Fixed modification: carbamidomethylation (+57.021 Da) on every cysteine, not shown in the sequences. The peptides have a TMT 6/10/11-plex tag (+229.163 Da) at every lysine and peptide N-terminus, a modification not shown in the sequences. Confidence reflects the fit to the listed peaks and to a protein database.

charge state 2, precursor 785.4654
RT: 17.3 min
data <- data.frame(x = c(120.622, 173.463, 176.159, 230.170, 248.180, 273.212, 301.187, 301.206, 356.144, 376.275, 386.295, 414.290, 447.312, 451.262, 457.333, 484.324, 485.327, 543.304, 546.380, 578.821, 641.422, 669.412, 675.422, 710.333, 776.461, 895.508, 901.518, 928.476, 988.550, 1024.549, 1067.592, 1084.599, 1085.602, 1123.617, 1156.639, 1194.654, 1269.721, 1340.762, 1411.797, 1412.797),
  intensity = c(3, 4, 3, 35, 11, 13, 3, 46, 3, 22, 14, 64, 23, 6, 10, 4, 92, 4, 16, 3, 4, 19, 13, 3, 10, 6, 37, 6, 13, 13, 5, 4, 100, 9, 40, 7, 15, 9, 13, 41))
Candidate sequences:
  AIAPSPEEVAK - very strong, 99%
PTMs: only the fixed ones
Backbone bonds with an ion: 9 of 10
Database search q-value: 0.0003
Source protein: BTB domain-containing protein (CTHT_0050450, G0SD17)
Protein positions: 953-963
Taxon: Chaetomium thermophilum
Observed mass: 1568.916 Da
Order not fixed by the main ion series: P6-E7
Peak labels: y8 (1085.602), b3 (485.327), b2 (414.290), b1 (301.206), y9 (1156.639), y6 (901.518), whole tag (230.170), y2 (447.312), y1 (376.275), b5 (669.412), y3 (546.380), y10 (1269.721), a2 (386.295), y4 (675.422), b8 (1024.549), y7 (988.550), a1 (273.212), precursor-H2O++ (776.461), a3 (457.333), b9 (1123.617), b10 (1194.654), y6++ (451.262), b7 (895.508), y8-H2O (1067.592), y8++ (543.304), PEE internal (356.144), y9++ (578.821)

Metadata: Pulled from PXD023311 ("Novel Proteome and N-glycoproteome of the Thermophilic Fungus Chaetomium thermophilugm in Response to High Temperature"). This sample is of Thermochaetoides thermophila origin. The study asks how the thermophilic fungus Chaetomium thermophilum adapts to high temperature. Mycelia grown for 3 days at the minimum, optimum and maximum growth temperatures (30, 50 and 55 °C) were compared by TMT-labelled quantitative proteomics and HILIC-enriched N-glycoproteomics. Sample conditions: strain: CGMCC 3.17990; material: mycelium; medium: CCM medium; time: 3 days growth; temperature: 30, 50 and 55 °C mixed in one TMT set; fraction: 13. The peptides come from proteins digested with trypsin. Recorded with HCD fragmentation (instrument: Q Exactive Plus).